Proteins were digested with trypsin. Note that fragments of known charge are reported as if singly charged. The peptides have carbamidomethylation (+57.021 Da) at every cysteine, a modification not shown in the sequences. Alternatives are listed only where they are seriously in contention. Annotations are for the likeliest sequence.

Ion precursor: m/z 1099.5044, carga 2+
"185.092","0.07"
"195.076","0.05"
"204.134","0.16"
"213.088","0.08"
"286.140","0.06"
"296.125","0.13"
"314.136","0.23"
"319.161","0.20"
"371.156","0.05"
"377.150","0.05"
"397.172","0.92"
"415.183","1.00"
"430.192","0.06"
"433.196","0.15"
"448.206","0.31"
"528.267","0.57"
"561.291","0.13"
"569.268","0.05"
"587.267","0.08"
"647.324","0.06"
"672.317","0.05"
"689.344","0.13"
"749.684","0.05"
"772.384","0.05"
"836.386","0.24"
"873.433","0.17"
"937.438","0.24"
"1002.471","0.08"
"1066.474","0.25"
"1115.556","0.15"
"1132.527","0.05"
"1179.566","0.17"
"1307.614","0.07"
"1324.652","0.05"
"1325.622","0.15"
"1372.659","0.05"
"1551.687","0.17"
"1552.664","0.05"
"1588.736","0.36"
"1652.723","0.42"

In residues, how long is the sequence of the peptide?
Length: 19 residues.

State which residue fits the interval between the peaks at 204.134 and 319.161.
That is a gap of 115.027, so it matches aspartate (D) (residue mass 115.027).

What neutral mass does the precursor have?
Neutral mass = 2 × (m/z − 1.00728) = 2196.994 Da.

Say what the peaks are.
204.134 (y2); 319.161 (y3); 448.206 (y4); 561.291 (y5); 689.344 (y6); 836.386 (y7); 937.438 (y8); 1066.474 (y9); 1179.566 (y10); 1307.614 (y11); 1551.687 (y13); 1652.723 (y14); 433.196 (b4); 647.324 (b6); 1132.527 (b10); 430.192 (y4-H2O); 672.317 (y6-NH3); 772.384 (y7-CH4SO); 873.433 (y8-CH4SO); 1002.471 (y9-CH4SO); 1115.556 (y10-CH4SO); 1372.659 (y12-CH4SO); 1588.736 (y14-CH4SO); 213.088 (b2-H2O); 314.136 (b3-H2O); 415.183 (b4-H2O); 528.267 (b5-H2O); 377.150 (internal TM(+15.99)Q)

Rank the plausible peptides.
(+42.01)-STTTITDEQLETM(+15.99)QIEDGK (0.99)

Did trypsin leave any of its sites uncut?
None were missed.

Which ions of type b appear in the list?
b4, b6 and b10.

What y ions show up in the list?
y2, y3, y4, y5, y6, y7, y8, y9, y10, y11, y13 and y14.